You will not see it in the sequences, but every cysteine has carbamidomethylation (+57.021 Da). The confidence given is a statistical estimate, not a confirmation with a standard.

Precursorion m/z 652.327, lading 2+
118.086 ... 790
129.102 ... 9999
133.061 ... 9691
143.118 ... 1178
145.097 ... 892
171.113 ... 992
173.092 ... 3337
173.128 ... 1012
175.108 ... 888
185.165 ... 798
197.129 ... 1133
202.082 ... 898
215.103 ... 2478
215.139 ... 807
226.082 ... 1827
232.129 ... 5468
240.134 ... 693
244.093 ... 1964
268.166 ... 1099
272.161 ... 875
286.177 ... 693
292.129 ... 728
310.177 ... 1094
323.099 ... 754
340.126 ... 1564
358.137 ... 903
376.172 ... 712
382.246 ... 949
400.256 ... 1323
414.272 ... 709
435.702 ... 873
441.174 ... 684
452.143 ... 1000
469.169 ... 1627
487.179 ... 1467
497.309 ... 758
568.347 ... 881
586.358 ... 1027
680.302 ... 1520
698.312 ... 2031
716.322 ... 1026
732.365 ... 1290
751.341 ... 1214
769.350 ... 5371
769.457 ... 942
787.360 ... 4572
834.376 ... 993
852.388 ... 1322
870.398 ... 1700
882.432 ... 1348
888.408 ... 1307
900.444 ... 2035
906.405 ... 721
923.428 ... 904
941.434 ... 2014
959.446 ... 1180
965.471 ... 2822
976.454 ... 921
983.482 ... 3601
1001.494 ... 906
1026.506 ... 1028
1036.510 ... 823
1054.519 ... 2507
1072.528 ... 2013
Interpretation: ENNEKTAITAVN, probability 99%
Chemical formula: C53H90N16O22
Monoisotopic mass: 1302.6416 Da
Matched intensity: 58%
Backbone bonds with an ion: 9 of 11
Organism: Caenorhabditis elegans
Stretches of unproven order: E1-N2, K5-T6
Peak annotations:
133.061,y1
143.118,internal AV-CO
145.097,internal TA-CO
171.113,internal AV
173.092,internal TA
197.129,internal IT-H2O
215.103,y2-NH3
215.139,internal IT
226.082,b2-H2O
232.129,y2
244.093,b2
268.166,internal TAI-H2O
272.161,internal TAV
286.177,internal TAI
340.126,b3-H2O
358.137,b3
414.272,internal KTAI
469.169,b4-H2O
487.179,b4
698.312,b6-H2O
716.322,b6
769.350,b7-H2O
787.360,b7
882.432,b8-H2O
900.444,b8
983.482,b9-H2O
1001.494,b9
1054.519,b10-H2O
1072.528,b10

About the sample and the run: Sample species: Caenorhabditis elegans. Experimental condition: strain: syp-4::ha(ie29); gfp::cosa-1(meIs8); genotype: HA-tagged SYP-4, GFP-tagged COSA-1; material: meiotic nuclei from germline; time: young adult (48 hours after L1); medium: peptone-enriched nematode growth medium with E. coli OP50; treatment: bait: anti-HA antibody (SYP-4::HA); extract: anti-HA immunoprecipitation, in-gel digestion. The peptides result from digestion with chymotrypsin.